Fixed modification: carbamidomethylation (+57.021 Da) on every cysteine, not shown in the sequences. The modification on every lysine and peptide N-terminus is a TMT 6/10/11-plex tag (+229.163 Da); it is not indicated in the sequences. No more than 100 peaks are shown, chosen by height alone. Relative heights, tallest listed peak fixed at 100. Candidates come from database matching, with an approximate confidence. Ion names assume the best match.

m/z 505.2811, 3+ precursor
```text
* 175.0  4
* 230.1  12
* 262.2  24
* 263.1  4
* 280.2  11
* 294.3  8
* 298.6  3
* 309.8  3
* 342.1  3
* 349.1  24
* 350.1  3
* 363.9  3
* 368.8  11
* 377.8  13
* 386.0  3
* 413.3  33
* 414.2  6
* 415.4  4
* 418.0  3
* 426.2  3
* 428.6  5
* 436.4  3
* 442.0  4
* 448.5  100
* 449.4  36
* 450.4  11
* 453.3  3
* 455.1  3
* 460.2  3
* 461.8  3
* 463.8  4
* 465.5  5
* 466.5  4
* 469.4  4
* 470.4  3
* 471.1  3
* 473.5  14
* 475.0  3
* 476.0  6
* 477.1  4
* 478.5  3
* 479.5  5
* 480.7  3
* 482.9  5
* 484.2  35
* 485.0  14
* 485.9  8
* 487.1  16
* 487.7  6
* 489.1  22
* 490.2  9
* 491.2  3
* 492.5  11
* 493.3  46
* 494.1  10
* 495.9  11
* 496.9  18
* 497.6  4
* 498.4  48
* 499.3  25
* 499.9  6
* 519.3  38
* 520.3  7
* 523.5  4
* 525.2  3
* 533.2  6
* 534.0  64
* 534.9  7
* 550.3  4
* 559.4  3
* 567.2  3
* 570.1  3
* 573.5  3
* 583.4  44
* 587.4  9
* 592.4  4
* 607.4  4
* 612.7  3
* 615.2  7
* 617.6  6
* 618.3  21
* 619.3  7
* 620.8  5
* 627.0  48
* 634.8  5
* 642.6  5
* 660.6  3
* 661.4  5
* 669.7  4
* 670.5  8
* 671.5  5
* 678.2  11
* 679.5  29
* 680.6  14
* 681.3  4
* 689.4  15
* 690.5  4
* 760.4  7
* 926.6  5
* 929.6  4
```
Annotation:
mz,ion
262.2,y2
349.1,y3
519.3,y5
618.3,y6
689.4,y7
760.4,y8
377.8,b6++
413.3,b7++
498.4,b9++
534.0,b10++
583.4,b11++
627.0,b12++
448.5,b8++ or y4
350.1,y3 iso1
520.3,y5 iso1
619.3,y6 iso1
690.5,y7 iso1
What it could be:
1) HSAASAAAVAVSSR (secure)
Chemical formula: C60[13C]4H109N20[15N]O21 | Error: +0.2 ppm | Share of listed intensity explained: 44% | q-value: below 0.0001 | Order taken from the database: H1-A6, S13-R14

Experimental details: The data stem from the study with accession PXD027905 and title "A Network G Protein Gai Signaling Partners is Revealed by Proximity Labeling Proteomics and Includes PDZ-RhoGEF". Origin (species): Homo sapiens. Digestion of the proteins employed trypsin. Instrument: Orbitrap Fusion; fragmentation: CID. The fragment scans are low resolution (about ±0.5 m/z).